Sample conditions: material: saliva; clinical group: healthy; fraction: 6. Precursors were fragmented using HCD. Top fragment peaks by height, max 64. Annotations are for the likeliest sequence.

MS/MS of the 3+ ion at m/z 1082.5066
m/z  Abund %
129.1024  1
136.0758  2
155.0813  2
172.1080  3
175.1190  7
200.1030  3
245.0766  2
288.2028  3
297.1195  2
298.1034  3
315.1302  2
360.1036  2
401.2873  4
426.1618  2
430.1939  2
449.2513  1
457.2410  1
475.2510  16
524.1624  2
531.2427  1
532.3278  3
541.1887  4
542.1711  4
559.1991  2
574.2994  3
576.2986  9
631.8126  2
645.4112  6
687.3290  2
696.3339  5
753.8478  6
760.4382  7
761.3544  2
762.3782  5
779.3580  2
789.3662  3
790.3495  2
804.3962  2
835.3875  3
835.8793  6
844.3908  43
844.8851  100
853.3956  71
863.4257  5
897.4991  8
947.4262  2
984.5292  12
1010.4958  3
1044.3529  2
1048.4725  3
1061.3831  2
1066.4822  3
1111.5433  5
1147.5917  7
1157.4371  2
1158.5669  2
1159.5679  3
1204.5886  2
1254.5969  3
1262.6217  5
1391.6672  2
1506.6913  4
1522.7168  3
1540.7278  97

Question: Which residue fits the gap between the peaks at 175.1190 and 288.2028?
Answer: The residue matching the gap of 113.0838 is leucine or isoleucine (L/I), residue mass 113.0841.

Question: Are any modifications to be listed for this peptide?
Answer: Yes, record carbamylation on the N-terminus.

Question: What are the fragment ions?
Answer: y1 +R 175.1190, y2 +L 288.2028, y3 +L 401.2873, y4 +M 532.3278, y5 +L 645.4112, y6 +D 760.4382, y7 +H 897.4991, y7++ 449.2513, y8 +S 984.5292, y9 +Y 1147.5917, y9++ 574.2994, y10 +D 1262.6217, y10++ 631.8126, y11 +E 1391.6672, y11++ 696.3339, y12 +D 1506.6913, y12++ 753.8478, y13++ +A 789.3662, y14++ +Q 853.3956, b7 790.3495, b13 1540.7278, y11-H2O++ 687.3290, y14-H2O++ 844.3908, y14-NH3++ 844.8851, b13-H2O 1522.7168, internal-QA-CO 172.1080, internal-QA 200.1030, internal-DE 245.0766, internal-QAD 315.1302, internal-DED 360.1036, immonium Y 136.0758

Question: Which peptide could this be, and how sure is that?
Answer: [Carbamyl]-PGFNMSLLENHTRQADEDYSHDLMLLR - 99%

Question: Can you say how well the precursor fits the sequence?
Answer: Against the calculated m/z of 1082.5083, the error is -1.5 ppm.

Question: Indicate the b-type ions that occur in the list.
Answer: b7 and b13.